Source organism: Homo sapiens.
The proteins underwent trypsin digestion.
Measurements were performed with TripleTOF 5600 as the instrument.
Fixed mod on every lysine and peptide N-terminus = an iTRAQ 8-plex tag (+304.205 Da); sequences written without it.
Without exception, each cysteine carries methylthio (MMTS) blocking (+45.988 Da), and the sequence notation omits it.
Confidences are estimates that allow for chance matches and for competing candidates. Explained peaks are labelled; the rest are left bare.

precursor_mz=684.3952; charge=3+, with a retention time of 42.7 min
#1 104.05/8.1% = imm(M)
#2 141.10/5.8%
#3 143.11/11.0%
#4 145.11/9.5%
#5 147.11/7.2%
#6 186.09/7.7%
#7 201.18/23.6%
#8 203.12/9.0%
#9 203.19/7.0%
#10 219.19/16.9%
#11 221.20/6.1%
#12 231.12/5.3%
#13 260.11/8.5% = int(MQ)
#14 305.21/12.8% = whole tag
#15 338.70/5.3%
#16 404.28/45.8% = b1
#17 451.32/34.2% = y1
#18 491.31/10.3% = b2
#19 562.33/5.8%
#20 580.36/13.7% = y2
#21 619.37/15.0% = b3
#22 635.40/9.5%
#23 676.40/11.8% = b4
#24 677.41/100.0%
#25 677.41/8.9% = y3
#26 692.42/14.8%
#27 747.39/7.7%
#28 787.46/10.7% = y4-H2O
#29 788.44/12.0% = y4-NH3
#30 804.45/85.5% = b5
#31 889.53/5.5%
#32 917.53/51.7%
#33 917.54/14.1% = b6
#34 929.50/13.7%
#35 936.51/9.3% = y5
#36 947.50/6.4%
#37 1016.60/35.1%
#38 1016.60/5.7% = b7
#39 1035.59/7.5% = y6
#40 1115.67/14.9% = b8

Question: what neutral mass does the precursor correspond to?
Neutral mass = 3 × (m/z − 1.00728) = 2050.164 Da.

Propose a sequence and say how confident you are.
{"VSQGQLVVMQPEK": "99%"}

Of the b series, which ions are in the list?
b1, b2, b3, b4, b5, b6, b7 and b8.

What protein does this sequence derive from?
Protein disulfide-isomerase A4 (PDIA4, P13667), residues 350 to 362.

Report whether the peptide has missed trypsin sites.
There are none.

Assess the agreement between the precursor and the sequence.
Error in ppm: -3.3 (calculated m/z 684.3975).